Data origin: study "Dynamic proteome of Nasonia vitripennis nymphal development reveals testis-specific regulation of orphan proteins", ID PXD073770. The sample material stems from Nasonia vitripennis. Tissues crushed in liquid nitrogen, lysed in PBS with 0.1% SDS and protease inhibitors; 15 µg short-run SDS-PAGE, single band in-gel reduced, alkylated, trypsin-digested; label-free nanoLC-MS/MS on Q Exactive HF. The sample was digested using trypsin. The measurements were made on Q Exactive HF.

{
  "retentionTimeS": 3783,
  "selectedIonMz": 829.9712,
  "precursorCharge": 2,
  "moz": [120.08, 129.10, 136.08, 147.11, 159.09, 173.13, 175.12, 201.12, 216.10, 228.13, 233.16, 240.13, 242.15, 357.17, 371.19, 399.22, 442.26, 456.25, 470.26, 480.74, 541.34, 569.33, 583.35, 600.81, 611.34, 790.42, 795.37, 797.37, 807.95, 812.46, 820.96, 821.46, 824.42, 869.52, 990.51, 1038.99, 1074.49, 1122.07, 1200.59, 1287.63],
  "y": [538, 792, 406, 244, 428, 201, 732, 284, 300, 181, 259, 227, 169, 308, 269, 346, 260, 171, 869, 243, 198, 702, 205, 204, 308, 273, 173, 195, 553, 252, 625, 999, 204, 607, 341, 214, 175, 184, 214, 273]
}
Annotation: 175.12 (y1 +R) | 869.52 (y9) | 216.10 (b2 +NT) | 790.42 (b7) | 820.96 (p-H2O 2+) | 821.46 (p-NH3 2+) | 240.13 (int PAA) | 242.15 (int AGL) | 120.08 (F immonium)
Matches: {"NTGFTLRPAAGLLTAR": "60%"}